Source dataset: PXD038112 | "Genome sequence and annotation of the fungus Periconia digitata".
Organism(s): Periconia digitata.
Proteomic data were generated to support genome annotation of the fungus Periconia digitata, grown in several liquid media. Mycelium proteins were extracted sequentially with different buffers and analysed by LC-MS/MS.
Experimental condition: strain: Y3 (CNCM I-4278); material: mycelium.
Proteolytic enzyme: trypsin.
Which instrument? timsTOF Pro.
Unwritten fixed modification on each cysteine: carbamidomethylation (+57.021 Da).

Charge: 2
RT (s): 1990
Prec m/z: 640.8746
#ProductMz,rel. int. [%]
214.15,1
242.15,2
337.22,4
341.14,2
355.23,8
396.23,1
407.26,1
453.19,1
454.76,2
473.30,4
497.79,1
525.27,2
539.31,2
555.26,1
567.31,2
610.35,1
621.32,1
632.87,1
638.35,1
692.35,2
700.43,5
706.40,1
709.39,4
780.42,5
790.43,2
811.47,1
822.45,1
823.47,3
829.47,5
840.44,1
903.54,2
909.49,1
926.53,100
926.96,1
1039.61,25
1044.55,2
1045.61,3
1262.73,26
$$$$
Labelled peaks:
473.30 → y(5)
700.43 → y(7) +NL
829.47 → y(8) +E
926.53 → y(9) +P
1039.61 → y(10) +L
242.15 → b(2) +QL
355.23 → b(3) +L
811.47 → y(8)-H2O
909.49 → y(9)-NH3
454.76 → y(9)-H2O++
337.22 → b(3)-H2O
790.43 → b(7)-H2O
903.54 → b(8)-H2O
1045.61 → b(10)-H2O
341.14 → int(PEN)
567.31 → int(PENLI)
638.35 → int(PENLIA)
Peptide call: QLLPENLIAAAK, 90%
Molecular formula: C58H101N15O17; Calculated monoisotopic mass: 1279.7500 Da; Mass error: -12.0 ppm; Backbone bonds with an ion: 5 of 11; Protein match: S-formylglutathione hydrolase (PDIGIT_LOCUS8975, A0A9W4XWE6); Location: 271-282; Organism: Periconia digitata; Neutral mass: 1279.735 Da; Stretches of unproven order: Q1-L2, N6-L7, I8-K12